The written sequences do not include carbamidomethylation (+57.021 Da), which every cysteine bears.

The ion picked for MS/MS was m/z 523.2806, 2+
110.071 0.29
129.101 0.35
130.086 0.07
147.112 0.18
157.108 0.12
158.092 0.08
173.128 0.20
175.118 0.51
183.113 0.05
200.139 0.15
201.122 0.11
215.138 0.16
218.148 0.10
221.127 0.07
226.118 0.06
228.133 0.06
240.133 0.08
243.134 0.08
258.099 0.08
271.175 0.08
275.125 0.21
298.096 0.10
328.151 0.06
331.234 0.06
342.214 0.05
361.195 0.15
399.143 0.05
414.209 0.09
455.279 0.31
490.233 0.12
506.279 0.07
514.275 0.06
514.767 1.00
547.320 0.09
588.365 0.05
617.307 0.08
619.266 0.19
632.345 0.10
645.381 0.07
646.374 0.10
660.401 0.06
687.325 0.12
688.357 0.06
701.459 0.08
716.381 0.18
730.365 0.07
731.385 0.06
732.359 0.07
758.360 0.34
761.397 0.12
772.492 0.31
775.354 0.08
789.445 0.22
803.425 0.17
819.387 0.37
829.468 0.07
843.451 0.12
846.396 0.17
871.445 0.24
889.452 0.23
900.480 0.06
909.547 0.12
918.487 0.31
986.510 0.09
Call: RQEAMAALR
Confidence in the match: 0.99
Not ruled out: none found
Calculated monoisotopic mass: 1044.5498 Da | Error: -3.1 ppm | Share of listed intensity explained: 34% | Bonds covered: 6 of 8 | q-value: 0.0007 | From protein: Solute carrier family 2, facilitated glucose transporter member 8 (SLC2A8, Q9NY64) | Position in protein: 215-223 | Taxon: Homo sapiens | Residues the ladder does not order: A4-A6
Assigned peaks:
110.071 0.29 <unassigned>
129.101 0.35 <unassigned>
130.086 0.07 <unassigned>
147.112 0.18 <unassigned>
157.108 0.12 <y(1)-H2O>
158.092 0.08 <y(1)-NH3>
173.128 0.20 <unassigned>
175.118 0.51 <y(1)>
183.113 0.05 <unassigned>
200.139 0.15 <unassigned>
201.122 0.11 <unassigned>
215.138 0.16 <unassigned>
218.148 0.10 <unassigned>
221.127 0.07 <unassigned>
226.118 0.06 <unassigned>
228.133 0.06 <unassigned>
240.133 0.08 <unassigned>
243.134 0.08 <unassigned>
258.099 0.08 <unassigned>
271.175 0.08 <y(2)-NH3>
275.125 0.21 <unassigned>
298.096 0.10 <unassigned>
328.151 0.06 <unassigned>
331.234 0.06 <unassigned>
342.214 0.05 <y(3)-NH3>
361.195 0.15 <unassigned>
399.143 0.05 <unassigned>
414.209 0.09 <b(3)>
455.279 0.31 <unassigned>
490.233 0.12 <unassigned>
506.279 0.07 <unassigned>
514.275 0.06 <p-H2O^2+>
514.767 1.00 <p-NH3^2+>
547.320 0.09 <unassigned>
588.365 0.05 <unassigned>
617.307 0.08 <unassigned>
619.266 0.19 <unassigned>
632.345 0.10 <unassigned>
645.381 0.07 <unassigned>
646.374 0.10 <unassigned>
660.401 0.06 <unassigned>
687.325 0.12 <b(6)>
688.357 0.06 <unassigned>
701.459 0.08 <unassigned>
716.381 0.18 <unassigned>
730.365 0.07 <a(7)>
731.385 0.06 <unassigned>
732.359 0.07 <unassigned>
758.360 0.34 <b(7)>
761.397 0.12 <y(7)>
772.492 0.31 <unassigned>
775.354 0.08 <unassigned>
789.445 0.22 <unassigned>
803.425 0.17 <unassigned>
819.387 0.37 <unassigned>
829.468 0.07 <unassigned>
843.451 0.12 <a(8)>
846.396 0.17 <unassigned>
871.445 0.24 <b(8)>
889.452 0.23 <y(8)>
900.480 0.06 <unassigned>
909.547 0.12 <unassigned>
918.487 0.31 <unassigned>
986.510 0.09 <unassigned>

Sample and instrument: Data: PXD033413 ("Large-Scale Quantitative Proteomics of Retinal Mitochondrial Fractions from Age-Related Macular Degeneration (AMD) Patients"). Source species: Homo sapiens. Recorded for this sample: material: retinal pigment epithelium, organelle-enriched fraction; clinical group: no AMD (Minnesota Grading System stage 1). The protease used was trypsin. Recorded on Orbitrap Fusion Lumos.